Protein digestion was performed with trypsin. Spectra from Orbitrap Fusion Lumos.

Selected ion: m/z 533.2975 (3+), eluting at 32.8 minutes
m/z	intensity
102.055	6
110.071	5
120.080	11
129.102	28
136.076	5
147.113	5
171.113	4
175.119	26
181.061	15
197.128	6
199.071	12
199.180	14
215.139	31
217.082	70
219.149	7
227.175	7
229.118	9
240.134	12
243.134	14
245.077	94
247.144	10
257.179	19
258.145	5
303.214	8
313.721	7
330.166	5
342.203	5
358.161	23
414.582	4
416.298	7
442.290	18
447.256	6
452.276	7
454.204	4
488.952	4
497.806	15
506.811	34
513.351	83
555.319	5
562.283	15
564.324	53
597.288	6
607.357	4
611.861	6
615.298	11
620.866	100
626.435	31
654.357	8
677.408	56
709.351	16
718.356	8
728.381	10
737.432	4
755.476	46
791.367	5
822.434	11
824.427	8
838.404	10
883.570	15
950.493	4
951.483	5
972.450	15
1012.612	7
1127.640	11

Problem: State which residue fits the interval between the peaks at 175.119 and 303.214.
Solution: The match is lysine (K): gap 128.095, residue mass 128.095.

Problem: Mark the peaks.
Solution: 102.06 immonium E, 175.12 y1+, 199.18 internal IL-CO, 217.08 a2+, 227.18 internal IL, 229.12 internal LD, 240.13 internal EK-H2O, 245.08 b2+, 257.18 y4++, 258.15 internal EK, 303.21 y2+, 313.72 y5++, 330.17 a3+, 342.20 internal ILD, 358.16 b3+, 416.30 y3+, 442.29 y7++, 497.81 y8-H2O++, 506.81 y8++, 513.35 y4+, 555.32 y9-H2O++, 564.32 y9++, 611.86 y10-H2O++, 620.87 y10++, 626.44 y5+, 677.41 y11++, 755.48 y6+, 883.57 y7+, 972.45 b8+, 1012.61 y8+, 1127.64 y9+

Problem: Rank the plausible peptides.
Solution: DEILDEKELPIKR (firm)
Likely also present: EIIFDAQTK/2 at m/z 532.78, with 147.11 y1+, 243.13 b2+, 447.26 y4+, 562.28 y5+, 709.35 y6+, 822.43 y7+